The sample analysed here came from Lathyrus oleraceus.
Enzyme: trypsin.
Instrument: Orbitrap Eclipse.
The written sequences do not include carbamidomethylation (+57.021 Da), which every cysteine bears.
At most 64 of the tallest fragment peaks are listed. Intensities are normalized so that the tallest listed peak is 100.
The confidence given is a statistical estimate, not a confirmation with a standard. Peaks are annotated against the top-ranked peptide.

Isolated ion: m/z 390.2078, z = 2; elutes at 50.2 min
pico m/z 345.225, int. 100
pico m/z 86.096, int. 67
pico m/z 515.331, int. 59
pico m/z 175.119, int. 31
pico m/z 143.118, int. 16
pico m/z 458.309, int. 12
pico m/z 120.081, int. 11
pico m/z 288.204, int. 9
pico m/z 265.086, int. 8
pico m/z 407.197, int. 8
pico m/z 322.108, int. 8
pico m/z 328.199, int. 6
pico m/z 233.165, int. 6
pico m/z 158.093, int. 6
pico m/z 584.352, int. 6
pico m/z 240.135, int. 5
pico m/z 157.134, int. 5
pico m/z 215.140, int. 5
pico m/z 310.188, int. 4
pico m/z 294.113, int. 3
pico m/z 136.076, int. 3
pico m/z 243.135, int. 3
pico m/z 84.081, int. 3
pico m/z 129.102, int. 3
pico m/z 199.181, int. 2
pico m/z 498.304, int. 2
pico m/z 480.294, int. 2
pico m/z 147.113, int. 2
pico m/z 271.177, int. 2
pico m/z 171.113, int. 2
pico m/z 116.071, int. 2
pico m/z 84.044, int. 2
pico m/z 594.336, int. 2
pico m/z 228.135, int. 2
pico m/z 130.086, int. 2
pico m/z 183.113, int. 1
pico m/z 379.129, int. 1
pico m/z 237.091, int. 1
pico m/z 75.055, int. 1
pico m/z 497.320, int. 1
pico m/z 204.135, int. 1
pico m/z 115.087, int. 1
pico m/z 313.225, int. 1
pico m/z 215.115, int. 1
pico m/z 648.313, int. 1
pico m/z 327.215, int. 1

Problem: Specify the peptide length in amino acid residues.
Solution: Residues: 7.

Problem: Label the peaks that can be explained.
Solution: 345.225 (y3); 86.096 (imm. L/I); 175.119 (y1); 143.118 (internal LG-CO); 458.309 (y4); 288.204 (y2); 322.108 (b3); 328.199 (y3-NH3); 158.093 (y1-NH3); 294.113 (a3); 271.177 (y2-NH3); 171.113 (internal LG); 327.215 (y3-H2O)

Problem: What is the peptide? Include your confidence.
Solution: {"M(ox)SSLGLR": "95%"}

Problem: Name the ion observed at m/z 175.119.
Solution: m/z 175.119 is labelled y1, which refers to the last residue (R), charge 1+.

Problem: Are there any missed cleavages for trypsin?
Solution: Count: 0.

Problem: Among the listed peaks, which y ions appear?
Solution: y1, y2, y3 and y4.

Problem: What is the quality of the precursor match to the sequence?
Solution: The calculated value is m/z 390.2076, and the resulting error is +0.4 ppm.